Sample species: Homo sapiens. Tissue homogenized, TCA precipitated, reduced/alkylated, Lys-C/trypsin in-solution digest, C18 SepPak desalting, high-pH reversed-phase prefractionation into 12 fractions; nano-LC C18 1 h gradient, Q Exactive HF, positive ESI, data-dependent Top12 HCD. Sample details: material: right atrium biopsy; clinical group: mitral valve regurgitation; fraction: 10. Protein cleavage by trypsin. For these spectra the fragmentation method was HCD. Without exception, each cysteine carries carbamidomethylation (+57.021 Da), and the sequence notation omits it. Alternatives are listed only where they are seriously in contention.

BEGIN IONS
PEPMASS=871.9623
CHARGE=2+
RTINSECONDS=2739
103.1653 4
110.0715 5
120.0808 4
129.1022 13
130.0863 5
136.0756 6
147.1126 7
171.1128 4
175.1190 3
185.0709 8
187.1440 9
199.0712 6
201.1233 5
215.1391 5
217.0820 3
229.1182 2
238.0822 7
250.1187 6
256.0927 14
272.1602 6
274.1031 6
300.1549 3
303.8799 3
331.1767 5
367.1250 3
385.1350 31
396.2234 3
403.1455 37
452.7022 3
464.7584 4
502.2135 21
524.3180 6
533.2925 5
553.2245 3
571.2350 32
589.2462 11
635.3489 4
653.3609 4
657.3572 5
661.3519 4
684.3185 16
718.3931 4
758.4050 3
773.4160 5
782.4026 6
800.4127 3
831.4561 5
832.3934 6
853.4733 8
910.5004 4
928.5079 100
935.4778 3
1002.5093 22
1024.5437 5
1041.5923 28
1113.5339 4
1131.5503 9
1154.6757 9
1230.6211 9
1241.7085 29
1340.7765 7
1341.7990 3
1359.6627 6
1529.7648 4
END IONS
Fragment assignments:
mz,ion
147.11,y1
533.29,y4
661.35,y5
831.46,y7
928.51,y8
464.76,y8 2+
1041.59,y9
1154.68,y10
1241.71,y11
1340.78,y12
274.10,b3
403.15,b4
502.21,b5
589.25,b6
129.10,y1-H2O
130.09,y1-NH3
910.50,y8-H2O
256.09,b3-H2O
385.14,b4-H2O
571.24,b6-H2O
684.32,b7-H2O
171.11,internal GL
199.07,internal SE-H2O
201.12,internal SI
217.08,internal SE
229.12,internal EV
396.22,internal PGLQ
524.32,internal PGLQK
653.36,internal PGLQKE
Call: (+42.01)-GSSEVSIIPGLQKEEK, 0.99
Mods: acetylation on the N-terminus
Elemental formula: C75H127N19O28
Theoretical neutral mass: 1741.9098 Da
Mass error: +0.1 ppm
Matched intensity: 69%
Bonds covered: 10 of 15
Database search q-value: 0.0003
Source protein: Cytosolic phospholipase A2 gamma (PLA2G4C, Q9UP65)
Organism: Homo sapiens
Precursor neutral mass: 1741.910 Da